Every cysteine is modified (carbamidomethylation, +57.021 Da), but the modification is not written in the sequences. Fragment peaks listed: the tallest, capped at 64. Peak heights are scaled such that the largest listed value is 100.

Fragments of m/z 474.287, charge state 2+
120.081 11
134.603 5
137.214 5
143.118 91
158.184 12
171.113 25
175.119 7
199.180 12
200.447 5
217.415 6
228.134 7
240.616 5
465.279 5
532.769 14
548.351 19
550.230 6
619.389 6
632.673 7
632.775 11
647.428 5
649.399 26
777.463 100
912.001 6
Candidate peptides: {"GLGATFILR": "99%"}
Modifications: none; Calculated mass: 946.5600 Da; Explained intensity: 73%; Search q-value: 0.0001; Observed mass: 946.559 Da
Identified fragments:
120.081 11 immonium F
134.603 5 ?
137.214 5 ?
143.118 91 a(2)
158.184 12 ?
171.113 25 b(2)
175.119 7 y(1)
199.180 12 ?
200.447 5 ?
217.415 6 ?
228.134 7 b(3)
240.616 5 ?
465.279 5 prec-H2O 2+
532.769 14 ?
548.351 19 y(4)
550.230 6 ?
619.389 6 ?
632.673 7 ?
632.775 11 ?
647.428 5 ?
649.399 26 y(5)
777.463 100 y(7)
912.001 6 ?

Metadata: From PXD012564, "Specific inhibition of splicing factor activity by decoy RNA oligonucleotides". The sample was sourced from Homo sapiens. The sample: strain: HEK293; material: nuclear extract; extract: biotinylated RNA oligonucleotide pull-down. Protease: trypsin. Mass spectrometer: Q Exactive. Note that fragments of known charge are reported as if singly charged.